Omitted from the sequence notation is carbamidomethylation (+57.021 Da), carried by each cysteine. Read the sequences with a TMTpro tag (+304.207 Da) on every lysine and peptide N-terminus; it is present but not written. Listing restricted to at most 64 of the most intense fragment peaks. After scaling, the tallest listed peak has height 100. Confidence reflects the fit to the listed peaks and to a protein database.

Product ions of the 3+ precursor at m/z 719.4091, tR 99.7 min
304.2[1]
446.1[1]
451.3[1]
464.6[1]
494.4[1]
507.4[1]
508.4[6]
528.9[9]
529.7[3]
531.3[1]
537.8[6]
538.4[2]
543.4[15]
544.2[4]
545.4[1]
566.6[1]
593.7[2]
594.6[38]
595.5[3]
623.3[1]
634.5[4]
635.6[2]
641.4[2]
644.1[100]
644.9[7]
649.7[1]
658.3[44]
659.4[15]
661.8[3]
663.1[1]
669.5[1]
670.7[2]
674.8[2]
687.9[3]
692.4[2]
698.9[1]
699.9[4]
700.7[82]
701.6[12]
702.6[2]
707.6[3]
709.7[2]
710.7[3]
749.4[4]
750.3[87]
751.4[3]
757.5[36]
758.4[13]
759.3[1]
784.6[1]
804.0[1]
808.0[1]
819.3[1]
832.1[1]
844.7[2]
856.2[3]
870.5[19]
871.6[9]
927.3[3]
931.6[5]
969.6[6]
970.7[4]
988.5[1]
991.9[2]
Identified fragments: y5+ (543.4), y6+ (658.3), y7+ (757.5), y8+ (870.5), y9+ (969.6), b3+ (634.5), b8++ (594.6), b9++ (644.1), b10++ (700.7), b11++ (750.3), b13++ (856.2), b15++ (927.3), y5+ 13C (544.2), y6+ 13C (659.4), y7+ 13C (758.4), y8+ 13C (871.6)
Candidates:
1. DTLPITELVLVDPAAER: 99%
Chemical formula: C90[13C]7H163N21[15N]2O31 | Cleavages seen: 8 of 16 | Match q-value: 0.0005 | Precursor neutral mass: 2155.205 Da | Stretches of unproven order: D1-L3, P4-L8, E16-R17

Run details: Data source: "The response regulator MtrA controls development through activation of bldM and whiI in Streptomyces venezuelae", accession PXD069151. Organism(s): Streptomyces venezuelae. Experimental condition: strain: NRRL B-65442; material: mycelium from agar colonies; time: 5 days; mixed channels: wild type and mtrA deletion, each on MYM agar and R2YE agar; genome: NZ_CP018074.1. Digestion enzyme: trypsin. Instrument used: Orbitrap Eclipse. Fragmentation used: CID. The fragment scans are low resolution (about ±0.5 m/z).